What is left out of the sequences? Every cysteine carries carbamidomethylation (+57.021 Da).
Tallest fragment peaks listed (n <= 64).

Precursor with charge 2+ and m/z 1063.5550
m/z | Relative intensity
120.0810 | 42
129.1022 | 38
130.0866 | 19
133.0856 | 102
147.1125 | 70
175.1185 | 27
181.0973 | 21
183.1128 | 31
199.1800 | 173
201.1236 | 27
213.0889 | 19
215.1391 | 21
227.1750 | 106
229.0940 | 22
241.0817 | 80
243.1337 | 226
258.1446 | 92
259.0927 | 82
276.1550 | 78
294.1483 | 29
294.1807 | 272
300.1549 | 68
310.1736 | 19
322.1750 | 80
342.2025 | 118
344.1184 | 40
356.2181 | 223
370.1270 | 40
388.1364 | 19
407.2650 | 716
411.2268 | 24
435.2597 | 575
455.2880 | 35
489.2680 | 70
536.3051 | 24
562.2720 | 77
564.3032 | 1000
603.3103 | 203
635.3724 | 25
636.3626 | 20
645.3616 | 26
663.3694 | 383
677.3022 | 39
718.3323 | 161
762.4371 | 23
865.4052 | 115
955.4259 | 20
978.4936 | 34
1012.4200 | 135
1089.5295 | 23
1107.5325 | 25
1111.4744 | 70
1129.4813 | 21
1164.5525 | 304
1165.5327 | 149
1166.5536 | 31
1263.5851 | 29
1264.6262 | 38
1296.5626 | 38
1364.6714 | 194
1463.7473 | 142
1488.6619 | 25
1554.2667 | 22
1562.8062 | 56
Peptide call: (pyro)-QPLLEVVTVGELFDNNVEK, probability 99%
Calculated mass: 2125.0943 Da
Mass error: +0.5 ppm
Intensity explained: 84%
Bonds covered: 14 of 18
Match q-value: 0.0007
Precursor neutral mass: 2125.095 Da
Stretches of unproven order: Q1-L3, T8-V9, N16-V17
Peaks accounted for: 120.0810 Imm-F, 129.1022 y1-H2O, 130.0866 y1-NH3, 147.1125 y1, 181.0973 a2, 183.1128 int. VT-H2O, 199.1800 int. LL-CO, 201.1236 int. VT, 215.1391 int. LE-CO, 227.1750 int. LL, 229.0940 int. NN, 243.1337 int. LE, 258.1446 y2-H2O, 276.1550 y2, 294.1807 a3, 300.1549 int. GEL, 322.1750 b3, 342.2025 int. LEV, 344.1184 int. DNN, 356.2181 int. LLE, 407.2650 a4, 435.2597 b4, 455.2880 int. LLEV, 489.2680 y4, 536.3051 a5, 564.3032 b5, 603.3103 y5, 635.3724 a6, 645.3616 b6-H2O, 663.3694 b6, 718.3323 y6, 762.4371 b7, 865.4052 y7, 978.4936 y8, 1089.5295 y9-H2O, 1107.5325 y9, 1164.5525 y10, 1364.6714 y12, 1463.7473 y13, 1562.8062 y14

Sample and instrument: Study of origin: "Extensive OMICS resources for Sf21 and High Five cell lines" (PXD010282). The study's record names Spodoptera frugiperda and Trichoplusia ni. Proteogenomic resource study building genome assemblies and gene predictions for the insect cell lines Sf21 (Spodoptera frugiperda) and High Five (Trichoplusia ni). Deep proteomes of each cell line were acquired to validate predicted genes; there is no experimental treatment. Sample details: strain: Sf21; material: cells; extract: tryptic peptides, high pH reversed-phase prefractionated; method: MaxQuant Andromeda peak list, HCD FTMS. The sample was digested using trypsin. These are deconvoluted peaks, so an ion of higher charge, the precursor included, can appear at its 1+ m/z.